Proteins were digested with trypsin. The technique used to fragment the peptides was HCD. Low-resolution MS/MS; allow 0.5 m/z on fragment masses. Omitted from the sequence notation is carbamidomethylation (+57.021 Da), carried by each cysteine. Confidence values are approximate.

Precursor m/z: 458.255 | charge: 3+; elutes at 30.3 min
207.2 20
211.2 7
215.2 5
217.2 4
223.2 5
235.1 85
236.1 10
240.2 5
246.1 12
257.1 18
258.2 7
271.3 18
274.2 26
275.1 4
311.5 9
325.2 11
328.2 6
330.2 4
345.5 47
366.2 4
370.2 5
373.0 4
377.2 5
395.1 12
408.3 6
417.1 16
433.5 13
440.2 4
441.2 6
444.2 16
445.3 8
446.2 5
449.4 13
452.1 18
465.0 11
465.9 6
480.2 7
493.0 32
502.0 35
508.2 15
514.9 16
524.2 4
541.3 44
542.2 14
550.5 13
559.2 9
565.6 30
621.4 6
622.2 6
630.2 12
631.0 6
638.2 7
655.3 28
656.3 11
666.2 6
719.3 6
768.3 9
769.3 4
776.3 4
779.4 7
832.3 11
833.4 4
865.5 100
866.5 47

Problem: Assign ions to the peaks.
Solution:
m/z 274.2: y2
m/z 444.2: y4
m/z 541.3: y5
m/z 271.3: y5 2+
m/z 655.3: y6
m/z 865.5: y8
m/z 433.5: y8 2+
m/z 502.0: y9 2+
m/z 630.2: y11 2+
m/z 508.2: b4
m/z 832.3: b7
m/z 417.1: b7 2+
m/z 514.9: b9 2+
m/z 257.1: y2-NH3
m/z 524.2: y5-NH3
m/z 246.1: a2
m/z 480.2: a4
m/z 550.5: y10 2+ or b10 2+
m/z 542.2: y5 isotope
m/z 656.3: y6 isotope
m/z 833.4: b7 isotope
m/z 866.5: y8 isotope

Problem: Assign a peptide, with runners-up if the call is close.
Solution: ICPHPINPVAVR - very strong, 99%

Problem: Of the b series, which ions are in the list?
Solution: b4, b7 and b9.

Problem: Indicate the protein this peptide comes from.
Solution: Uncharacterized metallophosphoesterase YunD (yunD, O32133), residues 339 to 350.